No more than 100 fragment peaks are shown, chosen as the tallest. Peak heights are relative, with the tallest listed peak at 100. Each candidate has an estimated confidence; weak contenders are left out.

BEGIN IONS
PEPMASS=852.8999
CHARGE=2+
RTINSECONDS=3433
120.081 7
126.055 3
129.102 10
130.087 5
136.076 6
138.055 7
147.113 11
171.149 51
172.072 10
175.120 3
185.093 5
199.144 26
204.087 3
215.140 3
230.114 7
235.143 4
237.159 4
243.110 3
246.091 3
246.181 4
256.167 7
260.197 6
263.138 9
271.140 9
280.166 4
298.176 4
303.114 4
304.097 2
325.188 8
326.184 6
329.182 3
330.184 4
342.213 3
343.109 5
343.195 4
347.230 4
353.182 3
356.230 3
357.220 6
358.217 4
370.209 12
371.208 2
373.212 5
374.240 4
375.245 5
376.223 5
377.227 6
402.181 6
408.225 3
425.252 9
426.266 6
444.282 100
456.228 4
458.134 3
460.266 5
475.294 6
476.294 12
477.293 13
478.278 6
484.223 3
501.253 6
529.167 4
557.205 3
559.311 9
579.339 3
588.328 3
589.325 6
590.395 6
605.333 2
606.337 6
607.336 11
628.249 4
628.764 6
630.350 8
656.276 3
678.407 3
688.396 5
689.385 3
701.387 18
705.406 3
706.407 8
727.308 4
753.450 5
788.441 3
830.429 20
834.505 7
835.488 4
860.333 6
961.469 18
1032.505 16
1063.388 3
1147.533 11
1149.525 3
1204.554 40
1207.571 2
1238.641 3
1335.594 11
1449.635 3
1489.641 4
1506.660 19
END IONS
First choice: VVGNMGDAMEAADP[+15.9949]AIK
Estimated probability: 0.99
Alternatives: none in contention
Mods: oxidation on P14
Theoretical neutral mass: 1703.7859 Da
Mass error: -0.4 ppm
Matched intensity: 59%
From protein: Vitellogenin domain-containing protein (pum2, A0A8C4GTF6)
Location: 462-478
Observed mass: 1703.785 Da
What each peak is: y1 +K 147.113, y2 +I 260.197, y4 +P[+15.9949]A 444.282, y5 +D 559.311, y6 +A 630.350, y7 +A 701.387, y8 +E 830.429, y9 +M 961.469, y10 +A 1032.505, y11 +D 1147.533, y12 +G 1204.554, y13 +M 1335.594, y14 +N 1449.635, y15 +G 1506.660, b2 +VV 199.144, b3 +G 256.167, b4 +N 370.209, b5 +M 501.253, y1-H2O 129.102, y1-NH3 130.087, y15-NH3 1489.641, b4-NH3 353.182, b5-NH3 484.223, b7-NH3 656.276, b8-NH3 727.308, a2 171.149, a4 342.213, int. GN 172.072, int. P[+15.9949]A 185.093, int. NM 246.091, int. VGN 271.140, int. P[+15.9949]AI 298.176, int. GNM 303.114, int. MGD 304.097, int. VGNM 402.181

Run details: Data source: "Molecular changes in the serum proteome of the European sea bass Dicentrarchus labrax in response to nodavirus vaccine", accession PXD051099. The analysed material came from Dicentrarchus labrax. The sample: material: blood serum. Digestion: trypsin. Instrument of acquisition: Orbitrap Exploris 480.